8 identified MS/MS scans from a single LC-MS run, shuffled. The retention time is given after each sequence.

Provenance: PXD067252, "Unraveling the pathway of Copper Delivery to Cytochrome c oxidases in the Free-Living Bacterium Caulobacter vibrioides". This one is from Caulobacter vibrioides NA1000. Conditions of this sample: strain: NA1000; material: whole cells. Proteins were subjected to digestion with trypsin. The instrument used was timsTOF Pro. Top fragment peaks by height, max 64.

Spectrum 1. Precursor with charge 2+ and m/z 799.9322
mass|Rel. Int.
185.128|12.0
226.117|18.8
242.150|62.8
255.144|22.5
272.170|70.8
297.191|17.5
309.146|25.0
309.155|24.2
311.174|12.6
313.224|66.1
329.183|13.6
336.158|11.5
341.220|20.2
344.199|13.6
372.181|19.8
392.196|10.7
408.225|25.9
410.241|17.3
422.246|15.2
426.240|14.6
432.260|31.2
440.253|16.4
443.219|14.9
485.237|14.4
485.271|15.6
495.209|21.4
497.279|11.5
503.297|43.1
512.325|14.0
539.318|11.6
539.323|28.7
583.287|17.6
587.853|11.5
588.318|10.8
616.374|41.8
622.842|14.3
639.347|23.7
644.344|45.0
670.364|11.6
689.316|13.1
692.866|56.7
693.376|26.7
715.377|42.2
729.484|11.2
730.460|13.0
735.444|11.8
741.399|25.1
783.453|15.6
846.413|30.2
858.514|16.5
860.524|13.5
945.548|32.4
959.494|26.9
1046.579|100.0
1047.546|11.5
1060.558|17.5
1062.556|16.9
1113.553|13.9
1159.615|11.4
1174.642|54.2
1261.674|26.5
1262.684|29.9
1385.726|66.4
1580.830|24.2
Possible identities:
1. TLPGAVTLMASAVDPR - 99%
Marked peaks: 272.170 = y2, 644.344 = y6, 715.377 = y7, 846.413 = y8, 959.494 = y9, 1060.558 = y10, 1159.615 = y11, 692.866 = y14++, 440.253 = b5, 539.318 = b6, 255.144 = y2-NH3, 422.246 = b5-H2O, 735.444 = b8-H2O, 226.117 = int PGA, 329.183 = int GAVT
Elution time: 42.4 minutes

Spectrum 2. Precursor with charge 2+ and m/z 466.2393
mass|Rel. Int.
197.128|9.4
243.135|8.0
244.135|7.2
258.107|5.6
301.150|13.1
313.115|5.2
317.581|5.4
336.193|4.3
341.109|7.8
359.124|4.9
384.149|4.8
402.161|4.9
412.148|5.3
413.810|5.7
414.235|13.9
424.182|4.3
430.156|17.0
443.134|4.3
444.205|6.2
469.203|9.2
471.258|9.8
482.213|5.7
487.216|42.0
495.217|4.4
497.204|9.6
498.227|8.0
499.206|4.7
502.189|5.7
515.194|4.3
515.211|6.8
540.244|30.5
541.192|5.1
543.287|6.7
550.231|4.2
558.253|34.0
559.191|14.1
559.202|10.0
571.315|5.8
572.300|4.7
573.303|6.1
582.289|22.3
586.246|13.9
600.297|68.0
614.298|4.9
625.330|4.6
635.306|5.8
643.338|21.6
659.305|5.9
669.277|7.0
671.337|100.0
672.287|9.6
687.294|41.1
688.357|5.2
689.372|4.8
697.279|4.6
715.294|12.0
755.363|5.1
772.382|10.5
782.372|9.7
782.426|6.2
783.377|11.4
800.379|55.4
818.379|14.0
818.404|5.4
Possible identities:
1. IKGDGEAEL - 99%
Marked peaks: 818.379 = y8, 414.235 = b4, 471.258 = b5, 600.297 = b6, 671.337 = b7, 800.379 = b8, 243.135 = y2-H2O, 672.287 = y7-H2O, 582.289 = b6-H2O, 782.372 = b8-H2O, 572.300 = a6, 643.338 = a7, 772.382 = a8, 258.107 = int GEA, 301.150 = int KGD
Elution time: 20.6 minutes

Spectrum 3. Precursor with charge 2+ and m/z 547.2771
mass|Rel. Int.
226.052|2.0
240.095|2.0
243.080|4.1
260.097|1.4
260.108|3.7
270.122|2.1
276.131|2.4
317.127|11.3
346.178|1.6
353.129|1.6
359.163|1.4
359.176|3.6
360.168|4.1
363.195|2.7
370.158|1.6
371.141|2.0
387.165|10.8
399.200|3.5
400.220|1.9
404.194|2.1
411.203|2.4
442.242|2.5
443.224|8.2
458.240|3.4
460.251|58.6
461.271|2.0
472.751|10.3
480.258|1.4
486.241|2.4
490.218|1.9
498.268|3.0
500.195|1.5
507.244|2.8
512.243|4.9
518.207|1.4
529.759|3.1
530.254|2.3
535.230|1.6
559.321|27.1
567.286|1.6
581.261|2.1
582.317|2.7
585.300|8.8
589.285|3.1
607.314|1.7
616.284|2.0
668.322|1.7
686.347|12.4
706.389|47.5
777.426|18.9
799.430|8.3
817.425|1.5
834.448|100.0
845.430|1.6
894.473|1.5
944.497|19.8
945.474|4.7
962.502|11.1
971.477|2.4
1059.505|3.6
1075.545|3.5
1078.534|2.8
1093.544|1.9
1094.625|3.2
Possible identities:
1. MQGAFVPSTR - 99%
Marked peaks: 363.195 = y3, 460.251 = y4, 559.321 = y5, 706.389 = y6, 777.426 = y7, 834.448 = y8, 962.502 = y9, 260.108 = b2, 317.127 = b3, 535.230 = b5, 442.242 = y4-H2O, 443.224 = y4-NH3, 817.425 = y8-NH3, 944.497 = y9-H2O, 945.474 = y9-NH3, 472.751 = y9-H2O++, 243.080 = b2-NH3, 370.158 = b4-H2O, 371.141 = b4-NH3, 518.207 = b5-NH3, 616.284 = b6-H2O, 1093.544 = precursor, 404.194 = int QGAF
Elution time: 26.4 minutes

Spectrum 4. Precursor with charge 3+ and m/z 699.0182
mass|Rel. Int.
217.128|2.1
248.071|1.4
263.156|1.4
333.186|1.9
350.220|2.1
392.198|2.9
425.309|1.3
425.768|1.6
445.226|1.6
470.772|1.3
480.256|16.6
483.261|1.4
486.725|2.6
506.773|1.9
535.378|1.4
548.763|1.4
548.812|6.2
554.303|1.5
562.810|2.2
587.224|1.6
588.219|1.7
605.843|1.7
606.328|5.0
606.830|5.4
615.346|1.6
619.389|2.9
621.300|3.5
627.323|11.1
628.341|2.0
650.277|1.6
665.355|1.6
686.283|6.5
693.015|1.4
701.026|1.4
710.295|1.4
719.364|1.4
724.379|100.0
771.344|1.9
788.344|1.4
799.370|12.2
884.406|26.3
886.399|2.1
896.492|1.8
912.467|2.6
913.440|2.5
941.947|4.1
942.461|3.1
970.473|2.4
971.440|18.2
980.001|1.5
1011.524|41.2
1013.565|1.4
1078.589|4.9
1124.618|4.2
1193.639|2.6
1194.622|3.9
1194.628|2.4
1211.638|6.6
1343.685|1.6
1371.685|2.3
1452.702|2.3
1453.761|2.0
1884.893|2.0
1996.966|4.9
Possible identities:
1. VLIVHGYNDLSC[Carbamidomethyl]PFFASR - 99%
Marked peaks: 333.186 = y3, 480.256 = y4, 627.323 = y5, 724.379 = y6, 884.406 = y7, 971.440 = y8, 941.947 = y16++, 425.309 = b4, 619.389 = b6, 896.492 = b8, 1011.524 = b9, 1124.618 = b10, 562.810 = b10++, 1211.638 = b11, 606.328 = b11++, 1371.685 = b12, 554.303 = b10-NH3++, 1193.639 = b11-H2O, 1194.622 = b11-NH3, 693.015 = precursor-H2O+++, 248.071 = int SC[Carbamidomethyl], 350.220 = int IVH, 392.198 = int PFF, 606.830 = b11++ iso1
Elution time: 39.7 minutes

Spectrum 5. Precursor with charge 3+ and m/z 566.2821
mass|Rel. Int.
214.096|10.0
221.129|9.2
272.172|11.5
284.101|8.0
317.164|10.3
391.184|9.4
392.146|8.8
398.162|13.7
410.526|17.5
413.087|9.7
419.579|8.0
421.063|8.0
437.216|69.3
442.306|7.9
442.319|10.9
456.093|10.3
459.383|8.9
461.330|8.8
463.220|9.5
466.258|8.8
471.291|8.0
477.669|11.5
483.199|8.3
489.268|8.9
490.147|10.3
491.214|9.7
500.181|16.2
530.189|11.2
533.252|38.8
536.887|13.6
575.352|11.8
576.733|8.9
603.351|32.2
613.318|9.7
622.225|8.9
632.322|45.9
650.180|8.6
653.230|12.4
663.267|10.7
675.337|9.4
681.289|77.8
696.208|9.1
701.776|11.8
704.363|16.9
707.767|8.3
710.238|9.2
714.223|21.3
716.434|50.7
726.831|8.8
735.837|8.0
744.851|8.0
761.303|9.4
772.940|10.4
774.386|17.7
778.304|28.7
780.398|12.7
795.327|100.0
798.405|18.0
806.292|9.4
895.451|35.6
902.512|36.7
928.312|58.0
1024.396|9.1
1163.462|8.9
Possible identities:
1. KVFLDLWNDEFDR - 99%
Marked peaks: 437.216 = y3, 681.289 = y5, 795.327 = y6, 398.162 = y6++, 491.214 = y7++, 603.351 = b5, 716.434 = b6, 902.512 = b7, 704.363 = b11++, 663.267 = y5-H2O, 778.304 = y6-NH3, 726.831 = y11-NH3++, 471.291 = b4-NH3, 575.352 = a5, 392.146 = int DEF, 489.268 = int FLDL
Elution time: 42.3 minutes

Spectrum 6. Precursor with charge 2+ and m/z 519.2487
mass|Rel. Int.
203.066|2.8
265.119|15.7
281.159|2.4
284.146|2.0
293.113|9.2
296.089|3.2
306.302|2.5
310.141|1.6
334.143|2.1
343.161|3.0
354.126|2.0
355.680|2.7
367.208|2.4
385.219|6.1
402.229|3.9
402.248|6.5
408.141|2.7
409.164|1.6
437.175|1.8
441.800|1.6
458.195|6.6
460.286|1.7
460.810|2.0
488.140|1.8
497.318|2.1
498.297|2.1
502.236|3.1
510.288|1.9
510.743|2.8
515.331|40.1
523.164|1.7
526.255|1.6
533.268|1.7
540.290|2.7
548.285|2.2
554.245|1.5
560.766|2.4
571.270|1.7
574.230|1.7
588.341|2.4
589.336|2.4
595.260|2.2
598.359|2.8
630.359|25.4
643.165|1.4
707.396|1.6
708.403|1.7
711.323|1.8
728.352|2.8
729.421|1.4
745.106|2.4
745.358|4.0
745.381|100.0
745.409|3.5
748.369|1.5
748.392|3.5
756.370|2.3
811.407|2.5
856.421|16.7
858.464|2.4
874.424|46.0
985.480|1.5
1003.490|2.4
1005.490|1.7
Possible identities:
1. YEDDLNLR - 99%
Marked peaks: 402.248 = y3, 515.331 = y4, 630.359 = y5, 745.381 = y6, 874.424 = y7, 293.113 = b2, 408.141 = b3, 523.164 = b4, 385.219 = y3-NH3, 497.318 = y4-H2O, 498.297 = y4-NH3, 728.352 = y6-NH3, 856.421 = y7-H2O, 265.119 = a2, 510.743 = precursor-NH3++, 343.161 = int DLN
Elution time: 26.8 minutes

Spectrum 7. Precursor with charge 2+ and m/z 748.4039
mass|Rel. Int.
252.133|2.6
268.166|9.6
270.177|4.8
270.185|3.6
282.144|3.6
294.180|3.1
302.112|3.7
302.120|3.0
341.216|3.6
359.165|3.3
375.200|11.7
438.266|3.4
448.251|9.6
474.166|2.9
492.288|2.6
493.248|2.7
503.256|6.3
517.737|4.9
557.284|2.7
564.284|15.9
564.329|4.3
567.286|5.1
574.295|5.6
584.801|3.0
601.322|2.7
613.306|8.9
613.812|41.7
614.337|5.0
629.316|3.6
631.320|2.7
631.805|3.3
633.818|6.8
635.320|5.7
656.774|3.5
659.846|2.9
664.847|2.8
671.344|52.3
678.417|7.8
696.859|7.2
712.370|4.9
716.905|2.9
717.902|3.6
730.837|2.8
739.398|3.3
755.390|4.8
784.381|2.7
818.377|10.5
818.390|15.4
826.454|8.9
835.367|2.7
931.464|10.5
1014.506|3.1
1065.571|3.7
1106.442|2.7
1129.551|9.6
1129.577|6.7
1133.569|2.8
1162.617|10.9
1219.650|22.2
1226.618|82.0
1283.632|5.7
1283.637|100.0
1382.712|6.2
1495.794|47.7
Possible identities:
1. LVGPPTLM[Oxidation]PAQAER - 99%
Marked peaks: 375.200 = y3, 503.256 = y4, 574.295 = y5, 671.344 = y6, 818.377 = y7, 931.464 = y8, 1129.577 = y10, 1226.618 = y11, 613.812 = y11++, 1283.637 = y12, 1382.712 = y13, 678.417 = b7, 1014.506 = y9-H2O, 1065.571 = y10-CH4SO, 1162.617 = y11-CH4SO, 739.398 = precursor-H2O++, 1495.794 = precursor, 252.133 = int GPP
Elution time: 32.3 minutes

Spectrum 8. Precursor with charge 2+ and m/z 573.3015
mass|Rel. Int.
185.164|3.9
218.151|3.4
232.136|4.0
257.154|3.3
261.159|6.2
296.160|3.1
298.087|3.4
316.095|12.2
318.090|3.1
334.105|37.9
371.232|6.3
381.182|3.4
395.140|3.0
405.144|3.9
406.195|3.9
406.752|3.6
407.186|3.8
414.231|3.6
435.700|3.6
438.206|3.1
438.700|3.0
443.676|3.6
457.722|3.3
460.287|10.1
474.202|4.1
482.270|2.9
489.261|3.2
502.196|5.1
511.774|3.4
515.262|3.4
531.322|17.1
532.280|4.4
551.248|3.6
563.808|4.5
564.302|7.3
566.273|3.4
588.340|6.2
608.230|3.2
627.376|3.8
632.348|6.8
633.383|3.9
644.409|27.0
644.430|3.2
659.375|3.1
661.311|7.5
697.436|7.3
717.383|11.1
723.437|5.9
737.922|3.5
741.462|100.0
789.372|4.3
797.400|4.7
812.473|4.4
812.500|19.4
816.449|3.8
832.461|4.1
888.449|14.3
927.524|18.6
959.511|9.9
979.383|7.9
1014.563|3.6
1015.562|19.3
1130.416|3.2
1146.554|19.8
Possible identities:
1. MSDAPLAATLR - 99%
Marked peaks: 460.287 = y4, 531.322 = y5, 644.409 = y6, 741.462 = y7, 371.232 = y7++, 812.500 = y8, 406.752 = y8++, 927.524 = y9, 1014.563 = y10, 334.105 = b3, 405.144 = b4, 502.196 = b5, 627.376 = y6-NH3, 316.095 = b3-H2O, 474.202 = a5, 564.302 = precursor-H2O++
Elution time: 33.2 minutes